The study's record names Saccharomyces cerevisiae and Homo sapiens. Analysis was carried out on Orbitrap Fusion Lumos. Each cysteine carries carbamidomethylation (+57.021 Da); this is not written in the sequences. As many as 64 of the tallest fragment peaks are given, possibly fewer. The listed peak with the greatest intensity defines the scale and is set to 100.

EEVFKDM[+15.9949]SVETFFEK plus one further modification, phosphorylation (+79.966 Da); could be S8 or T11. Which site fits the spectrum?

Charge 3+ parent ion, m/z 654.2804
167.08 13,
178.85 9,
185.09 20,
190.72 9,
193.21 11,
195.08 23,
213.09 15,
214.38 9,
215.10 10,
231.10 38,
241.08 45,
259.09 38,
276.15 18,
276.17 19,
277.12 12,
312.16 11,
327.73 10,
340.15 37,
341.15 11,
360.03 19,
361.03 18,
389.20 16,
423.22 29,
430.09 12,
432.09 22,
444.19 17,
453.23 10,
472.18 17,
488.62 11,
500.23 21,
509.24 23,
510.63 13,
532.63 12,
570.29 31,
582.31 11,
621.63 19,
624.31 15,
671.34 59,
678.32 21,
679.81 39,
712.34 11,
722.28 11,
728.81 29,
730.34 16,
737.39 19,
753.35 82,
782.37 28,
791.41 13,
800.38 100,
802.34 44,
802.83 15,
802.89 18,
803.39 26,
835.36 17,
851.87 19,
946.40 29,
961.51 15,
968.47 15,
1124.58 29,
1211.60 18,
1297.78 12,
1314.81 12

Supporting ion data: y5 at 671.34 and y6 at 800.38. Fit: S8, not T11. The peptide is EEVFKDM[+15.9949]S[+79.9663]VETFFEK, with the modification on S8.

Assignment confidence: 0.99
Peaks accounted for:
800.38 y6
753.35 y12-H3PO4 2+
671.34 y5
241.08 b2-H2O
802.34 y12 2+
679.81 y11-H3PO4 2+
231.10 a2
259.09 b2
340.15 b3-H2O
570.29 y4
728.81 y11 2+
423.22 y3
782.37 y6-H2O
803.39 y13-H3PO4 2+ 13C
276.17 int(FK)
851.87 y13 2+
802.89 y13-H3PO4 2+
276.15 y2
730.34 b6-H2O
968.47 y8-H3PO4
802.83 y12 2+ 13C
277.12 int(FE)
341.15 b3-H2O 13C